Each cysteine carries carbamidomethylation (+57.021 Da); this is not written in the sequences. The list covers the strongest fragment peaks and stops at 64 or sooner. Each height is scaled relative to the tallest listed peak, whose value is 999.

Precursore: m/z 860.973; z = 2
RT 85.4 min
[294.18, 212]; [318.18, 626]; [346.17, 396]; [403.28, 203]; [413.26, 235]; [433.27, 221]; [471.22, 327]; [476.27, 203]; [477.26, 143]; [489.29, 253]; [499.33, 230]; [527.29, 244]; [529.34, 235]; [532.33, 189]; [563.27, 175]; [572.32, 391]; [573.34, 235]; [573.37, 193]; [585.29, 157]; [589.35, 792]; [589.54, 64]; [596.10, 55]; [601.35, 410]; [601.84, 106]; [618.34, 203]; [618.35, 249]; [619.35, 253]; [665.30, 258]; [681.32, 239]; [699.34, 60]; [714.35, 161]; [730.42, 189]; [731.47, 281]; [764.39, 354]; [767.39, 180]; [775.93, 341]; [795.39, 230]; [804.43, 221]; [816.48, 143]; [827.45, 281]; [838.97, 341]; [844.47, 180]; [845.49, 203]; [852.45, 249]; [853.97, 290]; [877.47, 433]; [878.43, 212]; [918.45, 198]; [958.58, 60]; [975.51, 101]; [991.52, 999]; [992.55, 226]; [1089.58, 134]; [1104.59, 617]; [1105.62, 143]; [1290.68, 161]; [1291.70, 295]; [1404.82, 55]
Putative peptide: LGFLWLNLDQNLFK
Confidence in the match: almost certain, 99%
Other contenders: none
Chemical formula: C84H125N19O20; Intensity explained: 38%; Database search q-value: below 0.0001; Source protein: Peptidase M1 membrane alanine aminopeptidase domain-containing protein (SAMN05444388_104142, A0A1M5MDU4)
Peak identities:
mz,ion
294.18,y2
318.18,b3
413.26,b4-H2O
471.22,int. NLDQ
730.42,b6
764.39,y6
767.39,y12-NH3++
775.93,y12++
804.43,y13++
827.45,b7-NH3
844.47,b7
852.45,parent-NH3++
877.47,y7
991.52,y8
1104.59,y9
1290.68,y10

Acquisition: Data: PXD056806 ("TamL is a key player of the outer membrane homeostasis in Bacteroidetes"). Source species: Flavobacterium johnsoniae. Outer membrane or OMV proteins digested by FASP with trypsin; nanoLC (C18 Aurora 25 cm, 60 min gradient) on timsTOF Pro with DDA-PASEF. Digestion: trypsin. Acquisition instrument: timsTOF Pro.